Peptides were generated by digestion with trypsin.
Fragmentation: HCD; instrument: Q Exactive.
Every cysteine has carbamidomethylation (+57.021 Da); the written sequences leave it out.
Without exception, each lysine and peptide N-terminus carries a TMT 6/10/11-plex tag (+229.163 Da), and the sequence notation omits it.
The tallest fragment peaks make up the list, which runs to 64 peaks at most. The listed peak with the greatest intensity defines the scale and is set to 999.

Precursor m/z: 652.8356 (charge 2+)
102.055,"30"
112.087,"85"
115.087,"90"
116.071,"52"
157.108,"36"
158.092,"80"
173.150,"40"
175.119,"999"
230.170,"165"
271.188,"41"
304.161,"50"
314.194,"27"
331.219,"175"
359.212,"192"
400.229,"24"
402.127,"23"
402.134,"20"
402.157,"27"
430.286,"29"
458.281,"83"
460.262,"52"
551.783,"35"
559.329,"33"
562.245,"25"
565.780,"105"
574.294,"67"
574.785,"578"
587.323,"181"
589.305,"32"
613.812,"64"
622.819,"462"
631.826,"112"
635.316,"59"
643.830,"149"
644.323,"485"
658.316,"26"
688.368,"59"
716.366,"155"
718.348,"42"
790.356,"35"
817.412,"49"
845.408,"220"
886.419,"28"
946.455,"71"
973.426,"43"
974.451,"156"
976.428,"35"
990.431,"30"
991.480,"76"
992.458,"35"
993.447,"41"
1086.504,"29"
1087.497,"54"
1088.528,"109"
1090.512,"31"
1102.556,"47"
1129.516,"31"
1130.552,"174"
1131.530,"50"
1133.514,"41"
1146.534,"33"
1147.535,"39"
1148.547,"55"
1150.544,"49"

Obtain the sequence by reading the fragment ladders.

Neutral precursor mass: 1303.657 Da, from m/z 652.8356 at charge 2+.

y series, reading in from the C-terminus, initial value water plus a proton (19.018):
y1 175.119: +156.101 = R
y2 331.219: +156.100 = R
y3 460.262: +129.043 = E
y4 589.305: +129.043 = E
y5 718.348: +129.043 = E
y7 946.455: +228.107 = possibly D + L/I, or E + V, or M + P
Whole peptide (MH+) minus the last y ion: 358.21 = E with the terminal +229.16

b series read N-terminus first; origin at a proton (1.007):
b1 359.212: +358.205 = E with the terminal +229.16
b2 458.281: +99.069 = V
b3 587.323: +129.042 = E
b4 716.366: +129.043 = E
b5 845.408: +129.042 = E
b6 974.451: +129.043 = E
b7 1130.552: +156.101 = R
Step from the final b ion to the whole peptide (MH+ - H2O): 156.10 = R

Peptide matched to the spectrum: EVEEEERR, computed mass 1303.657 Da.

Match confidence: very strong
Explained peaks: {"y1 +R": 175.119, "y2 +R": 331.219, "y3 +E": 460.262, "y4 +E": 589.305, "y5 +E": 718.348, "y7 +VE": 946.455, "b1 +E": 359.212, "b2 +V": 458.281, "b3 +E": 587.323, "b4 +E": 716.366, "b5 +E": 845.408, "b6 +E": 974.451, "b7 +R": 1130.552, "b7²⁺": 565.780, "y1-H2O": 157.108, "y1-NH3": 158.092, "y2-NH3": 314.194, "a2": 430.286, "a3": 559.329, "a4": 688.368, "a5": 817.412, "a7": 1102.556, "p-H2O²⁺": 643.830, "p-NH3²⁺": 644.323, "imm(E)": 102.055, "imm(R-NH3)": 112.087, "cleaved tag": 230.170}